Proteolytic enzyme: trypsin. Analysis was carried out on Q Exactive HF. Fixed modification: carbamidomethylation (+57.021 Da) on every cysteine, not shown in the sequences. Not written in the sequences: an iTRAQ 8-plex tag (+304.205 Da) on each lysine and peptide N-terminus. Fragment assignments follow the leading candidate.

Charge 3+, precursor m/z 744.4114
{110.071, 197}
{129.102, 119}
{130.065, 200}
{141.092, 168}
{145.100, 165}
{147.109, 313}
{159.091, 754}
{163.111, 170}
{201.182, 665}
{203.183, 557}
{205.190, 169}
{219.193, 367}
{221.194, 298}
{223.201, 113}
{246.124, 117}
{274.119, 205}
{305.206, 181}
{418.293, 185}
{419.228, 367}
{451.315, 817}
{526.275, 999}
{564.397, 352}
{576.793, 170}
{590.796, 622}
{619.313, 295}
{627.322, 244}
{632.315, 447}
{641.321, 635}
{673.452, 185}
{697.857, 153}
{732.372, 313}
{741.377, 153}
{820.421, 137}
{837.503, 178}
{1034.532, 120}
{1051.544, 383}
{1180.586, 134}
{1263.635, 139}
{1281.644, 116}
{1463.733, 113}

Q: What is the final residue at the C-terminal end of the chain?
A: Lysine [K].

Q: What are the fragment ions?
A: 526.275 b6^2+, 451.315 y1, 159.091 Imm-W, 641.321 b8^2+, 590.796 b7^2+, 632.315 b8-H2O^2+, 1051.544 b6, 419.228 b4^2+, 564.397 y2, 732.372 b10-H2O^2+, 274.119 int SW, 837.503 y4, 697.857 b9^2+, 741.377 b10^2+, 1263.635 b8-H2O, 820.421 b4-NH3, 1180.586 b7, 246.124 int SW-CO, 1281.644 b8, 1463.733 b10-H2O

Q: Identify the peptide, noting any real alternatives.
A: FNRDVDETISWIK
Posterior probability: 99%

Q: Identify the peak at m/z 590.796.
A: The ion at m/z 590.796 is b7^2+, corresponding to the first 7 residues (FNRDVDE), charge 2+.

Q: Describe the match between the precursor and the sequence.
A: The error is -3.7 ppm relative to the theoretical m/z of 744.4142.

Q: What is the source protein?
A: Spectrin alpha chain, non-erythrocytic 1 (A0A8C2SGB4), residues 260 to 272; number of other genes with the same peptide: 4.